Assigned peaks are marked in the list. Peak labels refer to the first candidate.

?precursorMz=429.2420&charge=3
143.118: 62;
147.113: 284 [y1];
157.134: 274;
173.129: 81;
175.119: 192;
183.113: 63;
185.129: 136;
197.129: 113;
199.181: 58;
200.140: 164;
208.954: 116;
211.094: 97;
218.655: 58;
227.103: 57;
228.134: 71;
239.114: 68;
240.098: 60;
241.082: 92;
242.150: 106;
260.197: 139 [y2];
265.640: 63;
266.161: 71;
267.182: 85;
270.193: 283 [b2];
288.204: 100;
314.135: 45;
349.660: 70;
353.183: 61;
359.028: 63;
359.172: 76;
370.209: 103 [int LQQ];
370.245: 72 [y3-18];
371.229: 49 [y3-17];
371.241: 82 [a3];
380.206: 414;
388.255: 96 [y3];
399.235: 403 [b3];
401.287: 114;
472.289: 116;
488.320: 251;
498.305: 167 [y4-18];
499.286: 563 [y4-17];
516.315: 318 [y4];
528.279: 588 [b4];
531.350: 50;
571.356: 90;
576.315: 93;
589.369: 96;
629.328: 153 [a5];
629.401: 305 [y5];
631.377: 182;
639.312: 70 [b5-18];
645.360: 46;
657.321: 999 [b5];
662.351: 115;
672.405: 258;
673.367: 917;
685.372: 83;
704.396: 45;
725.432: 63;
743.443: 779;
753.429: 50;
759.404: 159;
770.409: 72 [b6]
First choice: RLEEELQQLK
P(correct): 99%
Other candidates: n/a
Theoretical neutral mass: 1284.7038 Da
Explained intensity: 42%
Cleavages seen: 8 of 9
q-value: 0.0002
From protein: Cytoskeleton-associated protein 4 (Ckap4, Q8BMK4)
Residues: 352-361
Taxon: Mus musculus
Stretches of unproven order: R1-L2

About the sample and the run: Origin (species): Mus musculus. The sample: material: RNA pull-down eluate from differentiated neuronal cell lysate; extract: desthiobiotinylated RNA affinity purification. Digested with trypsin. Recorded on Q Exactive HF. Processing: isotope clusters collapsed and converted to charge 1; other peaks left as measured.